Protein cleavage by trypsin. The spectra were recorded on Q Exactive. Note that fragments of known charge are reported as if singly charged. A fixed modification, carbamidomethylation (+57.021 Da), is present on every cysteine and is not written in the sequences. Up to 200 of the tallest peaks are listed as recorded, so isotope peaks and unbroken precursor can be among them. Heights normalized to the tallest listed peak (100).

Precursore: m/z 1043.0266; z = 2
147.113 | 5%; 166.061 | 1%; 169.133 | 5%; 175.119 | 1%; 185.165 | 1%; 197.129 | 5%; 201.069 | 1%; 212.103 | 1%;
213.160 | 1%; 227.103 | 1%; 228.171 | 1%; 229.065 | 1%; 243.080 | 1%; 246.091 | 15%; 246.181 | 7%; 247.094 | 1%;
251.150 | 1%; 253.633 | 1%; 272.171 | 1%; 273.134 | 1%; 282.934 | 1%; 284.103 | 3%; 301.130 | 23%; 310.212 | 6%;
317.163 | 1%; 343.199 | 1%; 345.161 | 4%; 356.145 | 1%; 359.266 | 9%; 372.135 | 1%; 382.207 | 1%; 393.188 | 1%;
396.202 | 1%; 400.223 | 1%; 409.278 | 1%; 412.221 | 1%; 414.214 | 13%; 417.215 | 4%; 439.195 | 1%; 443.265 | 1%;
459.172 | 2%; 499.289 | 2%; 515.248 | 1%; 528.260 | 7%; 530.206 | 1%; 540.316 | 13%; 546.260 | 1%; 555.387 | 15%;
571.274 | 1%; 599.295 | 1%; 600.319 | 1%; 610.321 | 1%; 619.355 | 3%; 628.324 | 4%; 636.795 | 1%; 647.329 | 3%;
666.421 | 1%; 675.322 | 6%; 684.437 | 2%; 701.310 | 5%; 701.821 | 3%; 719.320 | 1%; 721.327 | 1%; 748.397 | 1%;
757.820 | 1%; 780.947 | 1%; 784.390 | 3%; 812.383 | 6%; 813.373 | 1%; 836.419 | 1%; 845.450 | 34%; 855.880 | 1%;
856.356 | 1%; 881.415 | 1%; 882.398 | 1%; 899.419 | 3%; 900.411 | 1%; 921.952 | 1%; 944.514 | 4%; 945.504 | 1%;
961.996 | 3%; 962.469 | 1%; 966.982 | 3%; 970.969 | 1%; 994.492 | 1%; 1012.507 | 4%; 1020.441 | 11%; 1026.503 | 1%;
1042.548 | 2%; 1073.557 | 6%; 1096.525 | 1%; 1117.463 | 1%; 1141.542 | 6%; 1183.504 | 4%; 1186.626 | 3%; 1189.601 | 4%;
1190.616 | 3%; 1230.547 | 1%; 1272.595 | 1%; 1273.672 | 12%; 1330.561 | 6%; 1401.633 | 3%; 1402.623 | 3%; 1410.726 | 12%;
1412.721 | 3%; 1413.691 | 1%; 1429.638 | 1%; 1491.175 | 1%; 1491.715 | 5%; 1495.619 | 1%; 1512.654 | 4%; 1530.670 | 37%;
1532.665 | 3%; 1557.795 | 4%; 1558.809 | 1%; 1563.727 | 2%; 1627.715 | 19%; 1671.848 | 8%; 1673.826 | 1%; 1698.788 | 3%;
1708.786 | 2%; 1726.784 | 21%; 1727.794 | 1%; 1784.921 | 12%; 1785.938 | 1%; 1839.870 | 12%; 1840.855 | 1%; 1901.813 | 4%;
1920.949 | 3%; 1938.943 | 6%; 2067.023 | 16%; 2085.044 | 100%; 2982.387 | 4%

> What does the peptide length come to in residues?
17 residues in total.

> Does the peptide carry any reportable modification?
Nope.

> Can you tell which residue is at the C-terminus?
Lysine (K)

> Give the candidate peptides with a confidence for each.
YHLNFHSIEMEEPVLVK, 99%

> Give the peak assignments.
mz,ion
147.11,y1+
169.13,internal PV-CO
185.17,internal VL-CO
197.13,internal PV
213.16,internal VL
227.10,internal EP
228.17,y2-H2O+
246.18,y2+
251.15,internal HL
273.13,a2+
301.13,b2+
310.21,internal PVL
356.15,internal EEP
359.27,y3+
396.20,b3-H2O+
409.28,internal PVLV
414.21,b3+
528.26,b4+
555.39,y5+
571.27,b9++
628.32,y11-H2O++
636.80,b10++
647.33,a5+
666.42,y6-H2O+
675.32,b5+
684.44,y6+
701.31,b11++
784.39,a6+
812.38,b6+
836.42,y14++
881.42,b7-H2O+
882.40,b7-NH3+
899.42,b7+
944.51,y8+
994.49,b8-H2O+
1012.51,b8+
1073.56,y9+
1141.54,b9+
1186.63,y10+
1272.60,b10+
1273.67,y11+
1401.63,b11+
1410.73,y12+
1512.65,b12-H2O+
1530.67,b12+
1557.80,y13+
1558.81,y13+ isotope
1627.72,b13+
1671.85,y14+
1698.79,a14+
1708.79,b14-H2O+
1726.78,b14+
1727.79,b14+ isotope
1784.92,y15+
1785.94,y15+ isotope
1839.87,b15+
1920.95,b16-H2O+
1938.94,b16+
2085.04,parent+

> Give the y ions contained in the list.
y1, y2, y3, y5, y6, y8, y9, y10, y11, y12, y13, y14 and y15.